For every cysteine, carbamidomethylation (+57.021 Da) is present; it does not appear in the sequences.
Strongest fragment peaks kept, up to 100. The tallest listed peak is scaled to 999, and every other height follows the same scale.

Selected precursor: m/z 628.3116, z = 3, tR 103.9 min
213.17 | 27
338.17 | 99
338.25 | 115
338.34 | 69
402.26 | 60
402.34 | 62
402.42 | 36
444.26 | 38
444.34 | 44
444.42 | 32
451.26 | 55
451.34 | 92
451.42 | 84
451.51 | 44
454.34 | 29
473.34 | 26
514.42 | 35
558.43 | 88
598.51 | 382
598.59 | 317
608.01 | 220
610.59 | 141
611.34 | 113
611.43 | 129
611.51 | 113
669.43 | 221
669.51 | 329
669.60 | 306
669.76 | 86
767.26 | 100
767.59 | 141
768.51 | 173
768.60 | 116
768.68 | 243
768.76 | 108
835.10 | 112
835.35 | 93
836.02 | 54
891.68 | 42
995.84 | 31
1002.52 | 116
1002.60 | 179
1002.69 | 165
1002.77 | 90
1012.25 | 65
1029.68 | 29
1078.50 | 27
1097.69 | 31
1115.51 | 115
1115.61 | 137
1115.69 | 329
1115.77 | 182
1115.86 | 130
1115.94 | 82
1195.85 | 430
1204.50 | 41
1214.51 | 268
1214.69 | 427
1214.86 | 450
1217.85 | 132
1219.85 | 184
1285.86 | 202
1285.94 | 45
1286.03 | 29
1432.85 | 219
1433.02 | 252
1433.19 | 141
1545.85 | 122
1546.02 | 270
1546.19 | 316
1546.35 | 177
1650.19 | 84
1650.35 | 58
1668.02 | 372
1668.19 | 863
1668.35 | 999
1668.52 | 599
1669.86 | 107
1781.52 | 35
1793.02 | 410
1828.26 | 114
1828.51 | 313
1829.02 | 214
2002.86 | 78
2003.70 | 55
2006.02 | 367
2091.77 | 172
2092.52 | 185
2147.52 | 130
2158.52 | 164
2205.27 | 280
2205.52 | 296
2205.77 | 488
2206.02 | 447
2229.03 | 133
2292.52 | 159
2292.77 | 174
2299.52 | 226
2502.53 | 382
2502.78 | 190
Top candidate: DSGAIEQDADIVAFLYR
Conf.: 90%
Not ruled out: -
Modifications: none | Formula: C83H127N21O29 | Monoisotopic mass: 1881.9109 Da | Precursor error: +1.1 ppm | Share of listed intensity explained: 18% | Bonds covered: 6 of 16 | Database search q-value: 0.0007 | Protein match: Replicative DNA helicase (dnaB, A0AAE2JTM7) | Precursor neutral mass: 1881.913 Da
What each peak is: 338.25: y2, 451.34: y3, 598.51: y4, 669.51: y5, 768.68: y6, 1002.60: b10, 1115.69: b11, 558.43: b11++, 1214.86: b12, 608.01: b12++, 1285.86: b13, 1433.02: b14, 1546.19: b15, 1097.69: b11-H2O

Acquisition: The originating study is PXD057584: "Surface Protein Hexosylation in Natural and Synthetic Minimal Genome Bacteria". Species listed for the study: Mycoplasmoides genitalium G37 and Mycoplasma mycoides subsp. capri str. GM12. The study tests whether the surface protein hexosylation system, which uses hexoses cleaved from exogenous oligosaccharides, is conserved in minimal-genome mycoplasmas, including the synthetic minimal bacterium JCVI-Syn3A. Membrane-enriched proteins were digested and analysed by LC-MS/MS to find hexosylated peptides and sites. Sample details: strain: JCVI-Syn3A; material: membrane-enriched cell fraction; genotype: synthetic minimal genome; medium: SP4 medium with 3 mg/mL maltose; time: stationary phase; extract: trypsin/Lys-C digest, C18 cleanup. enzyme=trypsin. What were the spectra measured on? LTQ Orbitrap Velos Pro. Fragment tolerance: 0.5 m/z.